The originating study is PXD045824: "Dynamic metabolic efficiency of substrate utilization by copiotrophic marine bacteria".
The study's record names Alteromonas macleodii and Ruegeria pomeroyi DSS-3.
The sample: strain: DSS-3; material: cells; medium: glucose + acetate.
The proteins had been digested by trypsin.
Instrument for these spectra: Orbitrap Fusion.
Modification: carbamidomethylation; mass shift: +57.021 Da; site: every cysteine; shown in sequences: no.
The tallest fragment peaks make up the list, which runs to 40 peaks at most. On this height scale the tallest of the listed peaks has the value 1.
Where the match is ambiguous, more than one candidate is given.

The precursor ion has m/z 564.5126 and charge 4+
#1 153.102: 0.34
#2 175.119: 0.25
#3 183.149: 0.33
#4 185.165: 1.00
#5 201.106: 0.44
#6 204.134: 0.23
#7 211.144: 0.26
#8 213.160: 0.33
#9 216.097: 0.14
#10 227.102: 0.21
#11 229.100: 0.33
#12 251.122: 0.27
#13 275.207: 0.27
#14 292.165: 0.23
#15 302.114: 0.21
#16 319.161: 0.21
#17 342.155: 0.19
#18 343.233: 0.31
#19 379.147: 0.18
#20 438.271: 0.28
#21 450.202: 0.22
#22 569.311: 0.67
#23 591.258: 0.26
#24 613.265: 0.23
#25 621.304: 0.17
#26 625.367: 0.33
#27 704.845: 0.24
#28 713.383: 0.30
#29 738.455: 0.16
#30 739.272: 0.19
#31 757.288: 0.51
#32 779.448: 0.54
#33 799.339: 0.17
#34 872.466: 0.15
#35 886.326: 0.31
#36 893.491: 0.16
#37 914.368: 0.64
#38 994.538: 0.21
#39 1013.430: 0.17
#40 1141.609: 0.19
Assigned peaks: 275.207 y2, 438.271 y3, 569.311 y4, 779.448 y6, 893.491 y7, 994.538 y8, 1141.609 y9, 342.155 b3, 757.288 b7, 379.147 b7²⁺, 886.326 b8, 739.272 b7-H2O, 591.258 internal-PMFTN
Plausible peptides:
- FGHNEGDEPMFTNPIMYKK, secure, 99%
Modified residues: none
Molecular formula: C101H147N25O30S2
Precursor error: +1.1 ppm
Explained intensity: 33%
Bond coverage: 10 of 18
Protein match: 2-oxoglutarate dehydrogenase E1 component (sucA, Q5LXC7)
Taxon: Ruegeria pomeroyi
Observed mass: 2254.021 Da
Probable co-eluting peptide: IVDWYMDGK (2+, m/z 563.77): 204.134 y2, 213.160 b2, 319.161 y3, 450.202 y4, 613.265 y5, 799.339 y6, 914.368 y7